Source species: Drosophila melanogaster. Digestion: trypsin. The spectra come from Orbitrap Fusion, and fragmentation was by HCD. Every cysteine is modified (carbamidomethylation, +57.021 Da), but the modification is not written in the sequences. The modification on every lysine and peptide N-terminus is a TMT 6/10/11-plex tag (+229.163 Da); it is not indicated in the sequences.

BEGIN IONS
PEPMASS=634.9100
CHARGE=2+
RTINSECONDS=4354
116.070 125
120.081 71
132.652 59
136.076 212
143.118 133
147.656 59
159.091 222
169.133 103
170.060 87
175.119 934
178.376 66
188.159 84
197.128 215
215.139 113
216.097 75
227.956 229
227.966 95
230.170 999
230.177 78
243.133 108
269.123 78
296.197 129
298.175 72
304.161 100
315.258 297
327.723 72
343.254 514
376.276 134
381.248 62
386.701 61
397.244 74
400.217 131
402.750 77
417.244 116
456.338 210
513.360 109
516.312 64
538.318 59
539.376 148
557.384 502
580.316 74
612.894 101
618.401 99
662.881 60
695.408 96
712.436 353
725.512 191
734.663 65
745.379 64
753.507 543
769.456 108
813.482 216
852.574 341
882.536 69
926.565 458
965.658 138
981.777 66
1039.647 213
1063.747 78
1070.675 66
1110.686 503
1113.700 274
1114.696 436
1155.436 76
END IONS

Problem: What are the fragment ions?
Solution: 175.119 [y_1+] | 304.161 [y_2+] | 417.244 [y_3+] | 516.312 [y_4+] | 712.436 [y_6+] | 813.482 [y_7+] | 926.565 [y_8+] | 343.254 [b_1+] | 456.338 [b_2+] | 557.384 [b_3+] | 753.507 [b_5+] | 852.574 [b_6+] | 965.658 [b_7+] | 400.217 [y_3-NH3+] | 695.408 [y_6-NH3+] | 539.376 [b_3-H2O+] | 315.258 [a_1+] | 725.512 [a_5+] | 169.133 [internal PV-CO] | 197.128 [internal PV] | 215.139 [internal IT] | 243.133 [internal LQ(deam)] | 296.197 [internal PVV] | 298.175 [internal TPV] | 397.244 [internal TPVV] | 230.170 [tag ion]

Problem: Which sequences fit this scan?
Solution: LITPVVLQ(deam)R
How sure: 99%
Other possibilities: none

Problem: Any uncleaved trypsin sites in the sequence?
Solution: No site was missed.

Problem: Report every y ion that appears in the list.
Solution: y1, y2, y3, y4, y6, y7 and y8.